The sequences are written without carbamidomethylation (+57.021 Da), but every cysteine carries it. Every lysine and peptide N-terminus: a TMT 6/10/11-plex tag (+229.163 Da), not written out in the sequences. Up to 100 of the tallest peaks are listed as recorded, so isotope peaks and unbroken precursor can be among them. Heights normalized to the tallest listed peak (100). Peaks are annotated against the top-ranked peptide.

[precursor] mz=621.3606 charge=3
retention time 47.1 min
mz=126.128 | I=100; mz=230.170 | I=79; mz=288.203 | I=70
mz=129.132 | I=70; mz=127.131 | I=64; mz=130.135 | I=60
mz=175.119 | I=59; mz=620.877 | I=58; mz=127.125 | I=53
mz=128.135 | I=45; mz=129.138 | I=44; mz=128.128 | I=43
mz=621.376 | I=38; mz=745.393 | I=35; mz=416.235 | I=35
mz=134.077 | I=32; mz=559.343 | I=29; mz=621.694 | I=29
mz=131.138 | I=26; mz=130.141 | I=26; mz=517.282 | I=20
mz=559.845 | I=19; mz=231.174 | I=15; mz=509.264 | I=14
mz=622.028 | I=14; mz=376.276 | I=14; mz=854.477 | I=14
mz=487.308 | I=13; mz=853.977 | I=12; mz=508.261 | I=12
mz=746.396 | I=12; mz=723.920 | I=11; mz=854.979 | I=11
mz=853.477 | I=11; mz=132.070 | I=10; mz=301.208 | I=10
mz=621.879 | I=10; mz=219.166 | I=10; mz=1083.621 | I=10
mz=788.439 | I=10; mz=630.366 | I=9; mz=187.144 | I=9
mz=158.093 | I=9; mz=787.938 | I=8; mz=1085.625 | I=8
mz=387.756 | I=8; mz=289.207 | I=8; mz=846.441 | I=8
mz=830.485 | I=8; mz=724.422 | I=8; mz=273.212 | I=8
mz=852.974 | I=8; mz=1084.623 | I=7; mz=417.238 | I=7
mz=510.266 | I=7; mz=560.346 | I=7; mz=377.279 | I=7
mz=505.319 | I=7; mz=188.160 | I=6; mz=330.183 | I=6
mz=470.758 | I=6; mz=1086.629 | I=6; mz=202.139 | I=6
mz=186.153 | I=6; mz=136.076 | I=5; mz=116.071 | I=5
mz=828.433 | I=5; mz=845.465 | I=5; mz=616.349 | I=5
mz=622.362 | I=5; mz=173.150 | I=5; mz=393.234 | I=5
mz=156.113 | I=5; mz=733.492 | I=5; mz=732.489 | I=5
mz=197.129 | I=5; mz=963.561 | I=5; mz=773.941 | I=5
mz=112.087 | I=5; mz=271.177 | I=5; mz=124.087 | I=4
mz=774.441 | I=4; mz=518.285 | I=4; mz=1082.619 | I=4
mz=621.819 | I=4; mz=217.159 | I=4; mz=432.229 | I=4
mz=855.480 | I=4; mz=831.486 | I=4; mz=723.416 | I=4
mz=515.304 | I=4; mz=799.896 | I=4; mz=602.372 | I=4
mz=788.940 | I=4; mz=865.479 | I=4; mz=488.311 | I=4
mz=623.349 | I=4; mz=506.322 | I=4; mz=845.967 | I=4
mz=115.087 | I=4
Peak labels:
immonium R-NH3: 112.087
reporter: 126.128
reporter: 127.125
reporter: 127.131
reporter: 128.128
reporter: 128.135
reporter: 129.132
reporter: 129.138
reporter: 130.135
reporter: 130.141
reporter: 131.138
y1-NH3+: 158.093
y1+: 175.119
tag ion: 230.170
tag ion 13C: 231.174
y2-NH3+: 271.177
a1+: 273.212
y2+: 288.203
y2+ 13C: 289.207
b1+: 301.208
y4++: 387.756
b2+: 416.235
b2+ 13C: 417.238
internal EK: 487.308
internal EK 13C: 488.311
b3+: 517.282
b3+ 13C: 518.285
y7++: 559.343
y7++ 13C: 559.845
y7++ 13C2: 560.346
a4+: 602.372
internal EKE: 616.349
b4+: 630.366
b9++: 723.416
y10++: 723.920
y10++ 13C: 724.422
b5+: 745.393
b5+ 13C: 746.396
b10++: 787.938
b10++ 13C: 788.439
b10++ 13C2: 788.940
b6-H2O+: 828.433
b6+: 846.441
Candidate peptides: {"ADTIDTIEKEIR": "99%"}
Modified residues: only the fixed ones
Formula: C75[13C]8H142N18[15N]2O27
Precursor error: +2.0 ppm
Cleavages seen: 10 of 11
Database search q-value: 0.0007
Protein's organism: Mus musculus
Stretches of unproven order: I7-E8

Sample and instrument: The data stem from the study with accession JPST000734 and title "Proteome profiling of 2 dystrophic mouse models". Species sampled: Mus musculus. The sample: strain: C57BL/6 background; material: tibialis anterior muscle; health: mixed: healthy and Duchenne muscular dystrophy models; time: 16 weeks of age; multiplexed genotypes: wild type, mdx, mdx52 (3 mice each); fraction: IEF fraction 35. The proteins had been digested by trypsin. The spectra come from Q Exactive, and fragmentation was by HCD.